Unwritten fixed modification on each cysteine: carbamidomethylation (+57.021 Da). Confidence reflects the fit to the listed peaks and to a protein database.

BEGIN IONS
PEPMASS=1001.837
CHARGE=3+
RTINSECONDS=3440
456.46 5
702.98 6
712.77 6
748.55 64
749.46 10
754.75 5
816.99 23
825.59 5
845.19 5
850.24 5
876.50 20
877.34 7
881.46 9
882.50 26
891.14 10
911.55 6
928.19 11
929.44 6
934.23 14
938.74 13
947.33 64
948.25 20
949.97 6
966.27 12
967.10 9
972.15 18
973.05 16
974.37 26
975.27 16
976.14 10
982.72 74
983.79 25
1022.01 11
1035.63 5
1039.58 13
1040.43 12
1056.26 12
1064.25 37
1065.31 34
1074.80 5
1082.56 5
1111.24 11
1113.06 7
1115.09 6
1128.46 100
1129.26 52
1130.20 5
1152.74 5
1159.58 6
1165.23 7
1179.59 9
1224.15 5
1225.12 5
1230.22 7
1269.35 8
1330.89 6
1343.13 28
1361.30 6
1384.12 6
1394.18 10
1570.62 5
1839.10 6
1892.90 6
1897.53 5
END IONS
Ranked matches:
* IIGFDN(deam)TRQVQCISFIAYKPPSFTEA - very low
* IIGFDNTRQVQ(deam)CISFIAYKPPSFTEA - very low
* IIGFDNTRQ(deam)VQCISFIAYKPPSFTEA - very low
* IIGFDNTRQVQCISFIAYKPPSFTEA as its M+1 isotope - very low
Measured neutral mass: 3002.489 Da
Matched peaks for the leading candidate:
mz,ion
748.55,y7+
876.50,y8+ +K
1039.58,y9+ +Y
891.14,b15++
947.33,b16++ +I
982.72,b17++ +A
1064.25,b18++ +Y
1128.46,b19++ +K
1269.35,b22++ +PPS
1343.13,b23++ +F
938.74,b16-H2O++
749.46,y7+ M+1
877.34,y8+ M+1

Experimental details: Species sampled: Arabidopsis thaliana. Digestion was done with trypsin. Tandem mass spectra were obtained on Q Exactive HF by means of CID fragmentation. Low-resolution MS/MS; allow 0.5 m/z on fragment masses.